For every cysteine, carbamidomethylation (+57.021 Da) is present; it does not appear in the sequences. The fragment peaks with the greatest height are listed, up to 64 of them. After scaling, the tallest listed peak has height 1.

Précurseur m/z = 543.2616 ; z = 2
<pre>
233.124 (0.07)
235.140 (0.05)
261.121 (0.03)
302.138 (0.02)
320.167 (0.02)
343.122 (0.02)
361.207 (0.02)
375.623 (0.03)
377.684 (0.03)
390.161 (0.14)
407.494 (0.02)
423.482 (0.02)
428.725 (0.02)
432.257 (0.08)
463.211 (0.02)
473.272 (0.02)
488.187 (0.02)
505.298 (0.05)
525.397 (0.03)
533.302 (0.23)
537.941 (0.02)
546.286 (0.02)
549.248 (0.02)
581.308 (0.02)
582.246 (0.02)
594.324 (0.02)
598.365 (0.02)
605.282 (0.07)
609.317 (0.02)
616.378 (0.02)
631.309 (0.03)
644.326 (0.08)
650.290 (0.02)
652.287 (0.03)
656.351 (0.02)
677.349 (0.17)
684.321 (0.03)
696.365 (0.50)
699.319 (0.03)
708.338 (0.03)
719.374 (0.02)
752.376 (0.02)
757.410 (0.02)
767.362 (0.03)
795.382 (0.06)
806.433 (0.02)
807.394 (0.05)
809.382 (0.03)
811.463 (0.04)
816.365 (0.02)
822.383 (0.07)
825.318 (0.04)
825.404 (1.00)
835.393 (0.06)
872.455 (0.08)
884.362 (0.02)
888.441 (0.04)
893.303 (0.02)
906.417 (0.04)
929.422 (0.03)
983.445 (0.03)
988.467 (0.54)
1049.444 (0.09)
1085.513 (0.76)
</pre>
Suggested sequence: PYEYTLSGR
Chance of being right: 0.99
Runners-up: -
Theoretical neutral mass: 1084.5189 Da | Precursor mass error: -9.5 ppm | Matched intensity: 65% | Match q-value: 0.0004 | Species: Periconia digitata | Residues whose order the peaks leave open: S7-R9
Fragment ions:
<pre>
233.124 (0.07) (a2)
235.140 (0.05) (?)
261.121 (0.03) (b2)
302.138 (0.02) (?)
320.167 (0.02) (?)
343.122 (0.02) (?)
361.207 (0.02) (?)
375.623 (0.03) (?)
377.684 (0.03) (?)
390.161 (0.14) (b3)
407.494 (0.02) (?)
423.482 (0.02) (?)
428.725 (0.02) (?)
432.257 (0.08) (y4)
463.211 (0.02) (?)
473.272 (0.02) (?)
488.187 (0.02) (?)
505.298 (0.05) (?)
525.397 (0.03) (?)
533.302 (0.23) (y5)
537.941 (0.02) (?)
546.286 (0.02) (?)
549.248 (0.02) (?)
581.308 (0.02) (?)
582.246 (0.02) (?)
594.324 (0.02) (?)
598.365 (0.02) (?)
605.282 (0.07) (?)
609.317 (0.02) (?)
616.378 (0.02) (?)
631.309 (0.03) (?)
644.326 (0.08) (?)
650.290 (0.02) (?)
652.287 (0.03) (?)
656.351 (0.02) (?)
677.349 (0.17) (?)
684.321 (0.03) (?)
696.365 (0.50) (y6)
699.319 (0.03) (?)
708.338 (0.03) (?)
719.374 (0.02) (?)
752.376 (0.02) (?)
757.410 (0.02) (?)
767.362 (0.03) (b6)
795.382 (0.06) (?)
806.433 (0.02) (?)
807.394 (0.05) (y7-H2O)
809.382 (0.03) (?)
811.463 (0.04) (?)
816.365 (0.02) (?)
822.383 (0.07) (?)
825.318 (0.04) (?)
825.404 (1.00) (y7)
835.393 (0.06) (?)
872.455 (0.08) (?)
884.362 (0.02) (?)
888.441 (0.04) (?)
893.303 (0.02) (?)
906.417 (0.04) (?)
929.422 (0.03) (?)
983.445 (0.03) (?)
988.467 (0.54) (y8)
1049.444 (0.09) (?)
1085.513 (0.76) (precursor)
</pre>

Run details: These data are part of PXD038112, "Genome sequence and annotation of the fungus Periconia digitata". The sample is from Periconia digitata. The digestion used trypsin. Acquisition instrument: timsTOF Pro.